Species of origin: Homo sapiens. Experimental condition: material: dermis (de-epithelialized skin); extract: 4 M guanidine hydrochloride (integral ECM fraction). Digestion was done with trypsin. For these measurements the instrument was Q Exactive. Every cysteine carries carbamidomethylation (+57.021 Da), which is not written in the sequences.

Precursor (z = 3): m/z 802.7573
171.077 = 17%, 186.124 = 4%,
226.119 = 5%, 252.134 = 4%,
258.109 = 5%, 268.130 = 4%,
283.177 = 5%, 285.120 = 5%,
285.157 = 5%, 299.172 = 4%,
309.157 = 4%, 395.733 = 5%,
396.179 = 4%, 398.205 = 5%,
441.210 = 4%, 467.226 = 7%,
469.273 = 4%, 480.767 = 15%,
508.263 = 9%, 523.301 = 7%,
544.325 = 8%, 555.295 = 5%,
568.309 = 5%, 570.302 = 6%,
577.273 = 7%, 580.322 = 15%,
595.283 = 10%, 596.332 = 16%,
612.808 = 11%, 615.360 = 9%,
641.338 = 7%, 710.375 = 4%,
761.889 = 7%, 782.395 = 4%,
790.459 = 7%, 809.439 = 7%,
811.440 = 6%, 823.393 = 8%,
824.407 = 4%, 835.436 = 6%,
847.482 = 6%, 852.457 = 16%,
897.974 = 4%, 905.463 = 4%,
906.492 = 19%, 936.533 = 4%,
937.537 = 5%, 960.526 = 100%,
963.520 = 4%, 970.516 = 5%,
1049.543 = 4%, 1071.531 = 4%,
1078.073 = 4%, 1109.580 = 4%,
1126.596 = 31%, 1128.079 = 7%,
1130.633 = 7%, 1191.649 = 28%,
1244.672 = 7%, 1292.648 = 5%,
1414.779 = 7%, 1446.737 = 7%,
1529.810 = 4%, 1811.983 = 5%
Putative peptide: GPPGSAGAPGKDGLNGLP[Oxidation]GPIGPPGPR
ID confidence: strong, 90%
Lower-ranked matches: nothing close
Modifications: oxidation on P18 | Precursor error: +2.0 ppm | Intensity explained: 61% | Bonds covered: 14 of 26 | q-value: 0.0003 | From protein: Collagen alpha-1(I) chain (COL1A1, P02452) | Residues: 1142-1168 | Organism: Homo sapiens | Order taken from the database: G1-P2, S5-A6, G7-A8, P9-K11, G13-L14, G16-L17, P20-I21, P23-R27
Identified fragments:
171.077 = 17% (int(P[Oxidation]G)), 186.124 = 4% (int(GK)),
226.119 = 5% (int(GAP)), 252.134 = 4% (b3),
258.109 = 5% (?), 268.130 = 4% (int(P[Oxidation]GP)),
283.177 = 5% (int(PGK)), 285.120 = 5% (?),
285.157 = 5% (int(GLN)), 299.172 = 4% (?),
309.157 = 4% (b4), 395.733 = 5% (y8^2),
396.179 = 4% (?), 398.205 = 5% (int(PGKD)),
441.210 = 4% (int(PGSAGA)), 467.226 = 7% (b6),
469.273 = 4% (?), 480.767 = 15% (y10^2),
508.263 = 9% (?), 523.301 = 7% (y5),
544.325 = 8% (?), 555.295 = 5% (?),
568.309 = 5% (int(PGKDGL)), 570.302 = 6% (?),
577.273 = 7% (b8-H2O), 580.322 = 15% (y6),
595.283 = 10% (b8), 596.332 = 16% (?),
612.808 = 11% (?), 615.360 = 9% (?),
641.338 = 7% (?), 710.375 = 4% (?),
761.889 = 7% (?), 782.395 = 4% (?),
790.459 = 7% (y8), 809.439 = 7% (?),
811.440 = 6% (?), 823.393 = 8% (?),
824.407 = 4% (?), 835.436 = 6% (?),
847.482 = 6% (y9), 852.457 = 16% (?),
897.974 = 4% (y19-NH3^2), 905.463 = 4% (b21-NH3^2),
906.492 = 19% (y19^2), 936.533 = 4% (?),
937.537 = 5% (?), 960.526 = 100% (y10),
963.520 = 4% (?), 970.516 = 5% (y21^2),
1049.543 = 4% (?), 1071.531 = 4% (?),
1078.073 = 4% (y24^2), 1109.580 = 4% (?),
1126.596 = 31% (y25^2), 1128.079 = 7% (?),
1130.633 = 7% (y12), 1191.649 = 28% (?),
1244.672 = 7% (y13), 1292.648 = 5% (?),
1414.779 = 7% (y15), 1446.737 = 7% (b17),
1529.810 = 4% (y16), 1811.983 = 5% (y19)